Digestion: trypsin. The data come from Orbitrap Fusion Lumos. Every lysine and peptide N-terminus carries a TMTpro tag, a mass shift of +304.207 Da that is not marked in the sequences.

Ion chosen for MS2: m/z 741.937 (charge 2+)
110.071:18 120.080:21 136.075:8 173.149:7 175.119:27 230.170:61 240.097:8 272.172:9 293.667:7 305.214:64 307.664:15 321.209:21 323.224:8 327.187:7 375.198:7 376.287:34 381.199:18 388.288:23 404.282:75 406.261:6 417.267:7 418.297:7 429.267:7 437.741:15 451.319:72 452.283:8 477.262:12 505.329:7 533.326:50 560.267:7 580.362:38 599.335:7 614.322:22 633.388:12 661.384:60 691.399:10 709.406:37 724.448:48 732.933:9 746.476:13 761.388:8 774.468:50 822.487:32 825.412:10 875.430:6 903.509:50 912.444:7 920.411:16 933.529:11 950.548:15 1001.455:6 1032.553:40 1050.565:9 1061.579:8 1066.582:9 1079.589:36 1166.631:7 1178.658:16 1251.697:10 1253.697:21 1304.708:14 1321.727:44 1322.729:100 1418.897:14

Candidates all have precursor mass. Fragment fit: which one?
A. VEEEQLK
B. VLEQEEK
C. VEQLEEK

C. Match counts for b and y ions: 6 for A, 8 for B and 12 for C.

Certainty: confident
Interpreted peaks:
305.21 → whole tag
376.29 → a1
404.28 → b1
451.32 → y1
505.33 → a2
533.33 → b2
580.36 → y2
633.39 → a3
661.38 → b3
691.40 → y3-H2O
709.41 → y3
732.93 → precursor-H2O²⁺
746.48 → a4
774.47 → b4
822.49 → y4
903.51 → b5
933.53 → y5-NH3
950.55 → y5
1032.55 → b6
1061.58 → y6-H2O
1079.59 → y6